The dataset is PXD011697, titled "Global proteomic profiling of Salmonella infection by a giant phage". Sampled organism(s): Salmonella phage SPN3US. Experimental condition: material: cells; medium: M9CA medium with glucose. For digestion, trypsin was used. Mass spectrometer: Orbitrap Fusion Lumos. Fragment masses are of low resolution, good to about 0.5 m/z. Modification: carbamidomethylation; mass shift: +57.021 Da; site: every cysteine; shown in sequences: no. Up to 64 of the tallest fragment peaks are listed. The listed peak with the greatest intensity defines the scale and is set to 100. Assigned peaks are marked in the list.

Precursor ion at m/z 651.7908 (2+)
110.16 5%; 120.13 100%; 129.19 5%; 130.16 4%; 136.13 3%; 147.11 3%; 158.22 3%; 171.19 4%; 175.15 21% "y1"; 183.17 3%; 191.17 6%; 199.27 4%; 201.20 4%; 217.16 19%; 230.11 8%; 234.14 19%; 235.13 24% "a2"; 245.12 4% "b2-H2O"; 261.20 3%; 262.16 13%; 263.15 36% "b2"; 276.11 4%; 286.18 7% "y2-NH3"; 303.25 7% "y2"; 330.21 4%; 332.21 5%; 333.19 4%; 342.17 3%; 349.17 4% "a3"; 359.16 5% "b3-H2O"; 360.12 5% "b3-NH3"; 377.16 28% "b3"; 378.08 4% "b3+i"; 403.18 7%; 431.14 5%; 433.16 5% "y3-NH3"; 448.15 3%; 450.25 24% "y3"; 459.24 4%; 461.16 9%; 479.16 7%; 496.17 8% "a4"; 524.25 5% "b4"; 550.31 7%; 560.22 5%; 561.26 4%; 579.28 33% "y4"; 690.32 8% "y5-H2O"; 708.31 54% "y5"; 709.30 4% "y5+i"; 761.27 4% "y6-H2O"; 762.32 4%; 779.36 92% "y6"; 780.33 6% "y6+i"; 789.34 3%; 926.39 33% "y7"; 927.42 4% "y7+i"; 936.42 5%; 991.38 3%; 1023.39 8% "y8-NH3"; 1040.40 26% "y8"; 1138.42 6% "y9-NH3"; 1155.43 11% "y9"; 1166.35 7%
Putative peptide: FDNFAEEFQR
Confidence in the match: high
Calculated mass: 1301.5677 Da
Mass error: -0.5 ppm
Explained intensity: 61%
Bonds covered: 9 of 9
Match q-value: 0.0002
From protein: Putative virion structural protein 11 (SPN3US_0140, G5DEN3)
Order not fixed by the main ion series: none